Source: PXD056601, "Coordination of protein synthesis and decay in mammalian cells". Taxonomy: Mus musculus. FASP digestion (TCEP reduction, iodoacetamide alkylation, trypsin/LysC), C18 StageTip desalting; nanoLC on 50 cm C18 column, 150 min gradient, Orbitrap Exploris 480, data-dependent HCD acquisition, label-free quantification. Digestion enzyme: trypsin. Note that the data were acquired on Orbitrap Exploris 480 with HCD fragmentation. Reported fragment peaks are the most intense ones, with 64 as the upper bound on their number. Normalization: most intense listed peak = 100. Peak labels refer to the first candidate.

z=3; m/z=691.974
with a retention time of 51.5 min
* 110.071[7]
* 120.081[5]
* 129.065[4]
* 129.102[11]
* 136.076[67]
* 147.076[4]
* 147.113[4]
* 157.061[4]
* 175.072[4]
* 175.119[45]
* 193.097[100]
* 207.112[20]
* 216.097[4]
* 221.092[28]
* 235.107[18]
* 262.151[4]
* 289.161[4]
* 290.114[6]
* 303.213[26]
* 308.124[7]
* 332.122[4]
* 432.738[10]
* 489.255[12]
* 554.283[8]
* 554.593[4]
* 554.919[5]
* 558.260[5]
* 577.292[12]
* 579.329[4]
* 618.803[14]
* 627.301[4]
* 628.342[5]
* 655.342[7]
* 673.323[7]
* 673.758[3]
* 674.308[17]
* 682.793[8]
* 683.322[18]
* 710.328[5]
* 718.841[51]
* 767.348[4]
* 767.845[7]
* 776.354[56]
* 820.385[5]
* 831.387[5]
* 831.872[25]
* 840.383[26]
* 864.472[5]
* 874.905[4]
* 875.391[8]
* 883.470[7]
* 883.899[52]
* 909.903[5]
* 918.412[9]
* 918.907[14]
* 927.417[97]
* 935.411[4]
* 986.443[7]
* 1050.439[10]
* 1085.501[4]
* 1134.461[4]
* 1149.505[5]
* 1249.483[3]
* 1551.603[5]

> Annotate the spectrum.
175.119: y1 +R | 303.213: y2 +K | 579.329: y4 +FE | 864.472: y6 +RE | 432.738: y6(2+) | 554.283: y8(2+) +QD | 618.803: y9(2+) +E | 683.322: y10(2+) +E | 718.841: y11(2+) +A | 776.354: y12(2+) +D | 840.383: y13(2+) +Q | 883.899: y14(2+) +S | 927.417: y15(2+) +S | 221.092: b2 +GY | 308.124: b3 +S | 710.328: y11-17(2+) | 767.348: y12-18(2+) | 767.845: y12-17(2+) | 831.872: y13-17(2+) | 875.391: y14-17(2+) | 918.412: y15-18(2+) | 918.907: y15-17(2+) | 290.114: b3-18 | 193.097: a2 | 147.076: int SS-28 | 157.061: int SS-18 | 175.072: int SS | 216.097: int SQ | 120.081: imm. F | 136.076: imm. Y

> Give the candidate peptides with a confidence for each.
GYSSQDAEEQDREFEKR
P(correct): 99%
Lower-ranked matches: n/a